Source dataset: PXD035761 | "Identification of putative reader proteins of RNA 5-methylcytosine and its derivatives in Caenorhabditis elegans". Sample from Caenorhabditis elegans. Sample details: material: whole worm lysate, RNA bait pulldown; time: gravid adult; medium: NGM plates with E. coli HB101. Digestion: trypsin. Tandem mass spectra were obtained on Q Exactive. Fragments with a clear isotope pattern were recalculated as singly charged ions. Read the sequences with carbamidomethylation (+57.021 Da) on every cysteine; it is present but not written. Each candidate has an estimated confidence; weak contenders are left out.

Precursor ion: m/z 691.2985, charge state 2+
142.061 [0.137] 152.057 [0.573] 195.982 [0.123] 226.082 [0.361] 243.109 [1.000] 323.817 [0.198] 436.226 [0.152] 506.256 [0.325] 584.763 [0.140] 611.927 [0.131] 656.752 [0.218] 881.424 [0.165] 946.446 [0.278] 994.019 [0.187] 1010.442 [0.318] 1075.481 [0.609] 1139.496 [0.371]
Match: NQEEDM[Oxidation]LTTER
Match confidence: strong, 90%
Modifications: oxidation on M6
Mass error: -0.2 ppm
Share of listed intensity explained: 50%
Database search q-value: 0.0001
Protein match: Mediator of RNA polymerase II transcription subunit 12 (dpy-22, Q20497)
Neutral mass: 1380.582 Da
Order not fixed by the main ion series: N1-Q2, E4-L7, T8-R11
Annotated peaks: {"b2": 243.109, "y9": 1139.496, "b2-NH3": 226.082, "y4": 506.256, "y8": 1010.442, "y8-CH4SO": 946.446}